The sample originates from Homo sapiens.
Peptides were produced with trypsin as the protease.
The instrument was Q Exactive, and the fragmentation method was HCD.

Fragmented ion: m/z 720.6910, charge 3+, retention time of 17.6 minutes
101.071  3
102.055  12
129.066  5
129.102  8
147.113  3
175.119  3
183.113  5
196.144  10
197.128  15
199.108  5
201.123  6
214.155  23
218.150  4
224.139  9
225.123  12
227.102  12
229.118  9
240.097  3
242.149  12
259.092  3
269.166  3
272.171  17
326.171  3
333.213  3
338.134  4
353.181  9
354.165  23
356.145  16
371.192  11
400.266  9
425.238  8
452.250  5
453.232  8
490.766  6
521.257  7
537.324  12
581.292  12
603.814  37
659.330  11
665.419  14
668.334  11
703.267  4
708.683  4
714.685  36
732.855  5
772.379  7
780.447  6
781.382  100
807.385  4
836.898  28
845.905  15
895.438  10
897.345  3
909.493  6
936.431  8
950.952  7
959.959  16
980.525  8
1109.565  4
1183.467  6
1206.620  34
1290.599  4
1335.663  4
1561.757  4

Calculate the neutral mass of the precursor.
Multiplying (m/z − 1.00728) by 3 gives a neutral mass of 2159.051 Da.

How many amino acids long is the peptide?
18 amino acid residues.

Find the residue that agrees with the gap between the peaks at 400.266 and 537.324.
A residue mass of 137.059, that of histidine (H), matches the observed gap of 137.058.

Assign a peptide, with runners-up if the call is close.
QLEVEPEEPEAEN[Deamidated]KHKPR (confidence 0.99)

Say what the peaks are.
101.071 -> a1, 102.055 -> imm. E, 175.119 -> y1, 199.108 -> int. EP-CO, 201.123 -> int. EV-CO, 214.155 -> a2, 224.139 -> b2-H2O, 225.123 -> b2-NH3, 227.102 -> int. EP, 229.118 -> int. EV, 242.149 -> b2, 259.092 -> int. EE, 269.166 -> y4++, 272.171 -> y2, 326.171 -> int. VEP, 333.213 -> y5++, 338.134 -> int. EPE-H2O, 353.181 -> b3-H2O, 354.165 -> b3-NH3, 356.145 -> int. EPE, 371.192 -> b3, 400.266 -> y3, 452.250 -> b4-H2O, 453.232 -> b4-NH3, 490.766 -> y8++, 537.324 -> y4, 581.292 -> b5-H2O, 603.814 -> y10++, 659.330 -> y11-H2O++, 665.419 -> y5, 668.334 -> y11++, 714.685 -> precursor-H2O+++, 732.855 -> y12++, 772.379 -> y13-H2O++, 780.447 -> y6, 781.382 -> y13++, 807.385 -> b7-H2O, 836.898 -> y14-H2O++, 845.905 -> y14++, 895.438 -> y15++, 909.493 -> y7, 936.431 -> b8-H2O, 950.952 -> y16-H2O++, 959.959 -> y16++, 980.525 -> y8, 1109.565 -> y9, 1206.620 -> y10, 1335.663 -> y11, 1561.757 -> y13